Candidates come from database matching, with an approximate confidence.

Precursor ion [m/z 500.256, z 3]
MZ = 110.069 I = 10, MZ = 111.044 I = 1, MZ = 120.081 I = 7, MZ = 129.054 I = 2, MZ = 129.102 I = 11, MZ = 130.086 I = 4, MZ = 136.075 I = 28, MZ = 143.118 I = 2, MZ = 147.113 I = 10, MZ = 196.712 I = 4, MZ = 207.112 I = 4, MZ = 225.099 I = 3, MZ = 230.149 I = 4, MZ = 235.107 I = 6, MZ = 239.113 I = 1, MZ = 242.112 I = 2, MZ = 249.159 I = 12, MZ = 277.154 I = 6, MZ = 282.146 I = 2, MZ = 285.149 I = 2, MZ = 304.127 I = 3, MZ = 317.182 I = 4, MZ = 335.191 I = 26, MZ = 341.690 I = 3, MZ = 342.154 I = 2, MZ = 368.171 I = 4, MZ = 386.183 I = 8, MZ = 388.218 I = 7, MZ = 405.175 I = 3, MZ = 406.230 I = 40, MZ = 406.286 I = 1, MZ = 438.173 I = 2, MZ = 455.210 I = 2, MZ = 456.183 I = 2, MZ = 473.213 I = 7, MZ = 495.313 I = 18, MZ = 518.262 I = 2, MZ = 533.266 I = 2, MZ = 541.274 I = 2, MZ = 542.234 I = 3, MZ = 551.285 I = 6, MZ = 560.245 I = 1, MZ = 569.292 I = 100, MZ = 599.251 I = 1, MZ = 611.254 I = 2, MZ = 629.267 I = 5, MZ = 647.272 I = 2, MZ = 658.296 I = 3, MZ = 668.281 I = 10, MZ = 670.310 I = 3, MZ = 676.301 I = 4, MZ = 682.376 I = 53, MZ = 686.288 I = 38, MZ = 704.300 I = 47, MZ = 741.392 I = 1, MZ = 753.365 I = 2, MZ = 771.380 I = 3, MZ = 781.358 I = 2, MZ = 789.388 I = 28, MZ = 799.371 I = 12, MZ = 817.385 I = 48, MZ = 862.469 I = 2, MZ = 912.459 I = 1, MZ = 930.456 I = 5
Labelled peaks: y5 569.292 | y6 682.376 | b8 817.385 | b7 704.300 | y4 406.230 | b7-H2O 686.288 | a8 789.388 | immonium Y 136.075 | y3 335.191 | b8-H2O 799.371 | IY-CO internal 249.159 | y1-H2O 129.102 | y1 147.113 | immonium H 110.069 | b3 386.183 | b4 473.213 | y4-H2O 388.218 | immonium F 120.081 | YA internal 235.107 | y5-H2O 551.285 | IY internal 277.154 | b6-H2O 629.267 | y2-H2O 230.149 | b3-H2O 368.171 | YA-CO internal 207.112 | y3-H2O 317.182 | y1-NH3 130.086 | a7 676.301 | HS internal 225.099 | b5-H2O 542.234 | y6²⁺ 341.690 | y5²⁺ 285.149 | b6 647.272 | b5 560.245 | b9-H2O 912.459 | TH internal 239.113
Match: FTHSSSGIIYASTK
P(correct): 99%
Alternatives: none
Explained intensity: 87%
Bonds covered: 10 of 13
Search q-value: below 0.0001

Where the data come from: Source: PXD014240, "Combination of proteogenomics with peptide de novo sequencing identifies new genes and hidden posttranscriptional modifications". Sample organism: Sordaria macrospora. Proteogenomics study refining the genome annotation of the model fungus Sordaria macrospora by combining database searches, six-frame translation and de novo peptide sequencing. Wild-type mycelium was grown in different media (BMM, CM, SWG) and for different times (2 to 7 days) to cover developmental and physiological states, including detection of A-to-I RNA editing events. Cleaved with trypsin.